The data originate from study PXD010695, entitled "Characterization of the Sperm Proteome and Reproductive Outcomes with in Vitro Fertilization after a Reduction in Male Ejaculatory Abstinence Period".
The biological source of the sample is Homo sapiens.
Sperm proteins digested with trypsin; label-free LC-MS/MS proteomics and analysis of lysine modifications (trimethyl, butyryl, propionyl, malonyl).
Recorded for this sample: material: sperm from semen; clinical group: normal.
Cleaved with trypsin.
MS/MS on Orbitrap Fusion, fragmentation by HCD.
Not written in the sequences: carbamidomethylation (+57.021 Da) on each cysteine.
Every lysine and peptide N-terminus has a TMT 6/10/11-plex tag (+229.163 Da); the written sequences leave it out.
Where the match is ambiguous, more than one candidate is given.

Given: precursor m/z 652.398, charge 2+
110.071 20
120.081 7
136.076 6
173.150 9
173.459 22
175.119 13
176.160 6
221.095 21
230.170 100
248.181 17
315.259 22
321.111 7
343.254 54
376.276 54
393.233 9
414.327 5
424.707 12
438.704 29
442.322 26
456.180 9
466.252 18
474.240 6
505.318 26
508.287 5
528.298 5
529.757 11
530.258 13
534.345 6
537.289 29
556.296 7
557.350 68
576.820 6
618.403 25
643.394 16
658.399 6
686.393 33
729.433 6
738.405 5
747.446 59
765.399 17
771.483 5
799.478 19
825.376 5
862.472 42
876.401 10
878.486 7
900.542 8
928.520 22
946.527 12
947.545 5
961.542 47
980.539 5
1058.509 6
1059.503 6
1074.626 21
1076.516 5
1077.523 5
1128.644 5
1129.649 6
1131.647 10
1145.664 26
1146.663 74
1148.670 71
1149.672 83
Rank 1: LVDEIEK
Confidence in the match: 0.99
Alternative assignments: none close
Chemical formula: C53[13C]8H104N10[15N]2O18 | Theoretical neutral mass: 1302.7801 Da | Matched intensity: 48% | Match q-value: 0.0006 | Order taken from the database: none
Peak annotations: y1 376.276; y2 505.318; y3 618.403; y4 747.446; y5 862.472; y6 961.542; b1 343.254; b2 442.322; b3 557.350; b4 686.393; b5 799.478; b6 928.520; y4-H2O 729.433; a1 315.259; a2 414.327; a4 658.399; a5 771.483; precursor-H2O 2+ 643.394; whole tag 230.170